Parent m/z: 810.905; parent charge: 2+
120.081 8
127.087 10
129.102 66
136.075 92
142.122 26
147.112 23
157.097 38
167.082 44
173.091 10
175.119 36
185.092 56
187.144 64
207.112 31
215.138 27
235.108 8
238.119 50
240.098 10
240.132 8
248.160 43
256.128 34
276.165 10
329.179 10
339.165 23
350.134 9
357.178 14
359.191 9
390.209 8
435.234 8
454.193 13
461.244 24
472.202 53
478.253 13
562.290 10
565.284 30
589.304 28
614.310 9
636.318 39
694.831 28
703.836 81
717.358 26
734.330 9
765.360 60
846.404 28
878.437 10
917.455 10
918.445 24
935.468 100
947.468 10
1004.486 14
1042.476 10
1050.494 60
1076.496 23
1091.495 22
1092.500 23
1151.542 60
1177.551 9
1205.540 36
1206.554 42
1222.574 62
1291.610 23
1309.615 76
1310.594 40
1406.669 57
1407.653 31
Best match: LTPSATDGLEASTETK (confident)
Theoretical neutral mass: 1619.7890 Da
Explained intensity: 68%
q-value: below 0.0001
From protein: Uncharacterized protein (DPMN_015480, A0A9D4NB41)
Species: Dreissena polymorpha
Neutral mass: 1619.795 Da
Residues the ladder does not order: L1-T2, T13-E14
Fragment ions: 935.468 is y9+, 703.836 is y14++, 1309.615 is y13+, 129.102 is y1-H2O+, 187.144 is a2+, 1222.574 is y12+, 765.360 is y7+, 1151.542 is y11+, 1050.494 is y10+, 1406.669 is y14+, 185.092 is PS internal, 472.202 is PSATD internal, 238.119 is PSA-H2O internal, 167.082 is PS-H2O internal, 248.160 is y2+, 1206.554 is y12-NH3+ isotope, 636.318 is y6+, 157.097 is PS-CO internal, 1205.540 is y12-NH3+, 256.128 is PSA internal, 565.284 is y5+, 694.831 is y14-H2O++, 215.138 is b2+, 918.445 is y9-NH3+, 147.112 is y1+, 1291.610 is y13-H2O+, 357.178 is TPSA internal, 478.253 is y4+, 917.455 is y9-H2O+, 878.437 is y8+, 173.091 is AT internal, 359.191 is y3-H2O+

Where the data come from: Organism(s): Dreissena polymorpha. The peptides result from digestion with trypsin. The experiment used Q Exactive as its mass spectrometer.